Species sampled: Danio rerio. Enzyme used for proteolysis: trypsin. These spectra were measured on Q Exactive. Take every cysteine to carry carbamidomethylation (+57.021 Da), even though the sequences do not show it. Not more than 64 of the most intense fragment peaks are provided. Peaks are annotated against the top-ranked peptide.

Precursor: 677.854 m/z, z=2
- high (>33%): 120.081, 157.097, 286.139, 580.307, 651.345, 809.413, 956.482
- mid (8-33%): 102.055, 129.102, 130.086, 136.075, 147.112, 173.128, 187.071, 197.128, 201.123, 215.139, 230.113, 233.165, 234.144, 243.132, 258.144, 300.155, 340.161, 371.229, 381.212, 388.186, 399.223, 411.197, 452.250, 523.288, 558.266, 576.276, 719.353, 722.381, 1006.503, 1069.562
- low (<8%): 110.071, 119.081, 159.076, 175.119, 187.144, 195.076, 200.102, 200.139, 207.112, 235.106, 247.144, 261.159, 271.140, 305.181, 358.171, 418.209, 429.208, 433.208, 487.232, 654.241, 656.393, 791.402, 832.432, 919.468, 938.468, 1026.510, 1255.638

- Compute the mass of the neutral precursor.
  1353.693 Da, from (m/z − 1.00728) × 2.

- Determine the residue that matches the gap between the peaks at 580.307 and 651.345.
  The difference is 71.038, which corresponds to alanine (A), residue mass 71.037.

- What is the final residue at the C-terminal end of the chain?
  Lysine [K].

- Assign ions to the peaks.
    147.112 y(1) +K
  234.144 y(2) +S
  381.212 y(3) +F
  452.250 y(4) +A
  523.288 y(5) +A
  580.307 y(6) +G
  651.345 y(7) +A
  722.381 y(8) +A
  809.413 y(9) +S
  956.482 y(10) +F
  1069.562 y(11) +I
  1255.638 y(13) +GE
  157.097 b(2) +VG
  286.139 b(3) +E
  399.223 b(4) +I
  130.086 y(1)-17
  791.402 y(9)-18
  938.468 y(10)-18
  129.102 a(2)
  258.144 a(3)
  371.229 a(4)
  159.076 int SA
  187.071 int GE
  200.102 int AAG
  207.112 int FS-28
  215.139 int EI-28
  230.113 int SAA
  233.165 int IF-28
  235.106 int FS
  243.132 int EI
  261.159 int IF
  271.140 int AAGA
  300.155 int GEI
  102.055 Imm-E
  120.081 Imm-F

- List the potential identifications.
  VGEIFSAAGAAFSK (prob. 99%)